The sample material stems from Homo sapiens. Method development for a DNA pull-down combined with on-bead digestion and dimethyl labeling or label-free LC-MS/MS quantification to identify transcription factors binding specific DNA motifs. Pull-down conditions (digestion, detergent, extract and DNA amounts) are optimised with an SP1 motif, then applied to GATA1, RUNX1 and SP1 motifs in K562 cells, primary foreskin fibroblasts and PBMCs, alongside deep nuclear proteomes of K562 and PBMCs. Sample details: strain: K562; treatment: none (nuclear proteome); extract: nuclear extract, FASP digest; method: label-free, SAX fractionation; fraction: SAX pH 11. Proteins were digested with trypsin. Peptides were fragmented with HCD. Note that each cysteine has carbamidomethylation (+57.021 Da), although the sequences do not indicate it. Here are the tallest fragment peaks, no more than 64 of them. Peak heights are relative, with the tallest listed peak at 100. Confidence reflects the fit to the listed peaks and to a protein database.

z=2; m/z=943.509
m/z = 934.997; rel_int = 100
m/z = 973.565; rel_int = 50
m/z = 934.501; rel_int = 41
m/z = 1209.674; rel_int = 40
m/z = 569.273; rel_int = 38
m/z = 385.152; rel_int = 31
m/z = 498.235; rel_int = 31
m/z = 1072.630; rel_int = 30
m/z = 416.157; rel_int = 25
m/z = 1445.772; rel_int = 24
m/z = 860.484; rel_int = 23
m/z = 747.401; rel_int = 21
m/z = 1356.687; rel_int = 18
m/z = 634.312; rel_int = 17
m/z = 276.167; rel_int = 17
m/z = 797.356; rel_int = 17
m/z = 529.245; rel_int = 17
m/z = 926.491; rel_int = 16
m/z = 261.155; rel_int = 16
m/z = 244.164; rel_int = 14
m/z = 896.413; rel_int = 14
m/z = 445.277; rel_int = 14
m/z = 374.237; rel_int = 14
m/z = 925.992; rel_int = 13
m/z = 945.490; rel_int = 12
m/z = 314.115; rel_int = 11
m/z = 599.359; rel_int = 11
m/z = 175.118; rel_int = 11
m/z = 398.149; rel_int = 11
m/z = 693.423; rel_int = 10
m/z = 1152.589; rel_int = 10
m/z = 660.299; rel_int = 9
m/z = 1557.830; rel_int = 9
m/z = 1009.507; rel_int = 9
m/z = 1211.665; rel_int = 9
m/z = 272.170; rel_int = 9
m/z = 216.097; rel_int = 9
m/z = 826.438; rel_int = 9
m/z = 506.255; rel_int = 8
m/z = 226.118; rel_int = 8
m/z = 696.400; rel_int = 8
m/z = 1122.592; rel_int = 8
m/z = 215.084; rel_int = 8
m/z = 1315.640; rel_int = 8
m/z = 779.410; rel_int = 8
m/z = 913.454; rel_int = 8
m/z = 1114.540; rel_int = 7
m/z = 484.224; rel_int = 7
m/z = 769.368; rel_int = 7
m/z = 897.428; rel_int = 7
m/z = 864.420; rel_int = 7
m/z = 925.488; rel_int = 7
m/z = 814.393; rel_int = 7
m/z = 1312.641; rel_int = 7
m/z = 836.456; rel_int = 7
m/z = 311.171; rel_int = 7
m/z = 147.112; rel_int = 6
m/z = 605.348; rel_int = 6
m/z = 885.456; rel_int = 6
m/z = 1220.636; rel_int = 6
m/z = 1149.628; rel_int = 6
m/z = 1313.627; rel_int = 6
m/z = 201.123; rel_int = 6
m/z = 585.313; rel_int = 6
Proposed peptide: QSISNFHVLLLQTETR
Match confidence: very high, 99%
Other contenders: n/a
Elemental formula: C83H136N24O26; Theoretical neutral mass: 1885.0058 Da; Share of listed intensity explained: 50%; Bonds covered: 11 of 15; Protein: Formin-binding protein 4 (FNBP4, Q8N3X1); Location: 549-564; Protein's organism: Homo sapiens
Annotation:
m/z = 934.997; rel_int = 100; ann = precursor-NH3²⁺
m/z = 973.565; rel_int = 50; ann = y(8)
m/z = 934.501; rel_int = 41; ann = precursor-H2O²⁺
m/z = 1209.674; rel_int = 40; ann = y(10)
m/z = 569.273; rel_int = 38; ann = ?
m/z = 385.152; rel_int = 31; ann = ?
m/z = 498.235; rel_int = 31; ann = ?
m/z = 1072.630; rel_int = 30; ann = y(9)
m/z = 416.157; rel_int = 25; ann = ?
m/z = 1445.772; rel_int = 24; ann = ?
m/z = 860.484; rel_int = 23; ann = y(7)
m/z = 747.401; rel_int = 21; ann = y(6)
m/z = 1356.687; rel_int = 18; ann = ?
m/z = 634.312; rel_int = 17; ann = y(5)
m/z = 276.167; rel_int = 17; ann = y(2)
m/z = 797.356; rel_int = 17; ann = b(7)-NH3
m/z = 529.245; rel_int = 17; ann = ?
m/z = 926.491; rel_int = 16; ann = ?
m/z = 261.155; rel_int = 16; ann = ?
m/z = 244.164; rel_int = 14; ann = ?
m/z = 896.413; rel_int = 14; ann = b(8)-NH3
m/z = 445.277; rel_int = 14; ann = ?
m/z = 374.237; rel_int = 14; ann = ?
m/z = 925.992; rel_int = 13; ann = ?
m/z = 945.490; rel_int = 12; ann = ?
m/z = 314.115; rel_int = 11; ann = ?
m/z = 599.359; rel_int = 11; ann = ?
m/z = 175.118; rel_int = 11; ann = y(1)
m/z = 398.149; rel_int = 11; ann = ?
m/z = 693.423; rel_int = 10; ann = ?
m/z = 1152.589; rel_int = 10; ann = ?
m/z = 660.299; rel_int = 9; ann = b(6)-NH3
m/z = 1557.830; rel_int = 9; ann = y(13)
m/z = 1009.507; rel_int = 9; ann = b(9)-NH3
m/z = 1211.665; rel_int = 9; ann = ?
m/z = 272.170; rel_int = 9; ann = ?
m/z = 216.097; rel_int = 9; ann = b(2)
m/z = 826.438; rel_int = 9; ann = ?
m/z = 506.255; rel_int = 8; ann = y(4)
m/z = 226.118; rel_int = 8; ann = ?
m/z = 696.400; rel_int = 8; ann = ?
m/z = 1122.592; rel_int = 8; ann = b(10)-NH3
m/z = 215.084; rel_int = 8; ann = ?
m/z = 1315.640; rel_int = 8; ann = ?
m/z = 779.410; rel_int = 8; ann = y(13)²⁺
m/z = 913.454; rel_int = 8; ann = b(8)
m/z = 1114.540; rel_int = 7; ann = ?
m/z = 484.224; rel_int = 7; ann = ?
m/z = 769.368; rel_int = 7; ann = ?
m/z = 897.428; rel_int = 7; ann = ?
m/z = 864.420; rel_int = 7; ann = ?
m/z = 925.488; rel_int = 7; ann = ?
m/z = 814.393; rel_int = 7; ann = b(7)
m/z = 1312.641; rel_int = 7; ann = ?
m/z = 836.456; rel_int = 7; ann = ?
m/z = 311.171; rel_int = 7; ann = b(3)-H2O
m/z = 147.112; rel_int = 6; ann = ?
m/z = 605.348; rel_int = 6; ann = y(10)²⁺
m/z = 885.456; rel_int = 6; ann = a(8)
m/z = 1220.636; rel_int = 6; ann = ?
m/z = 1149.628; rel_int = 6; ann = ?
m/z = 1313.627; rel_int = 6; ann = ?
m/z = 201.123; rel_int = 6; ann = internal SI
m/z = 585.313; rel_int = 6; ann = ?